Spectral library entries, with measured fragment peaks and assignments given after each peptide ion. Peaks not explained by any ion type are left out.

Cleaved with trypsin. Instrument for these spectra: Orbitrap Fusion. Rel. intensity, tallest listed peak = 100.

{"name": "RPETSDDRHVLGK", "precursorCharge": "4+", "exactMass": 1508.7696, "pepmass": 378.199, "masses": [129.102,130.086,147.113,186.123,187.107,204.134,237.135,254.161,272.135,275.495,317.218,355.208,365.192,383.204,409.193,412.740,466.241,479.222,484.250,508.262,513.771,524.222,547.752,686.311], "heights": [57,27,23,20,11,83,11,100,8,12,41,11,18,45,20,8,18,31,10,9,8,12,12,13], "ion": ["y1-H2O","y1-NH3","y1","y2-H2O","y2-NH3","y2","b2-NH3","b2","internal DR","y7^3","y3","a3","b3-H2O","b3","internal DRH","y7^2","b4-H2O","b8^2","b4","internal DRHV","y9^2","internal DDRH","b9^2","b6"]}
Estimated probability: 99%

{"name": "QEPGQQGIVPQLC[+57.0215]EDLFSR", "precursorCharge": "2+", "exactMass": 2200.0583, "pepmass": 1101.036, "masses": [175.119,230.114,240.098,258.109,262.151,283.140,299.171,394.172,409.220,411.199,468.221,522.234,522.304,581.305,637.331,651.274,708.296,919.465,926.405,972.487,972.989,1039.490,1092.034,1092.534,1264.601,1363.670,1533.776,1534.779], "heights": [5,6,9,6,5,48,7,10,7,30,15,5,23,26,7,7,13,4,10,8,15,7,6,18,100,23,11,11], "ion": ["y1","a2","b2-H2O","b2","y2","internal PGQ","internal QGI","b4-H2O","y3","internal PGQQ","internal PGQQG","b5-H2O","y4","internal PGQQGI","y5","b6-NH3","b7-NH3","b9-H2O","y7","y17^2","y17^2 M+1","y8","precursor-H2O^2","precursor-NH3^2","y10","y11","y13","y13 M+1"]}
Estimated probability: 99%

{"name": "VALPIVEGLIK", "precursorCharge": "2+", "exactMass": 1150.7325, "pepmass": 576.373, "masses": [143.117,147.112,171.113,183.149,211.143,310.212,399.223,430.302,434.778,559.346,609.360,658.412,722.446,771.497,868.549,981.632], "heights": [18,7,58,27,15,11,9,15,46,12,13,47,12,18,100,8], "ion": ["a2","y1","b2","internal LP-CO","internal LP","internal PIV","internal IVEG","y4","y8^2","y5","internal PIVEGL","y6","b7","y7","y8","y9"]}
Estimated probability: 99%

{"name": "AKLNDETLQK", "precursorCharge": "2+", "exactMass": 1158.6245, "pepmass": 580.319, "masses": [129.102,130.086,147.113,183.113,200.139,242.149,257.161,258.145,275.171,295.213,313.223,388.255,460.168,489.303,536.287,542.294,544.801,571.805,618.346,733.373,754.373,772.383,830.392,847.415,942.489,943.472,960.499,1013.521], "heights": [100,6,13,5,28,3,8,13,11,10,10,8,4,9,4,3,15,4,10,10,5,6,5,36,3,6,58,3], "ion": ["y1-H2O","y1-NH3","y1","b2-NH3","b2","internal LQ","y2-H2O","y2-NH3","y2","b3-H2O","b3","y3","internal NDET","y4","y9-NH3^2","b5","y9^2","precursor-NH3^2","y5","y6","b7-H2O","b7","y7-NH3","y7","y8-H2O","y8-NH3","y8","b9"]}
Estimated probability: 99%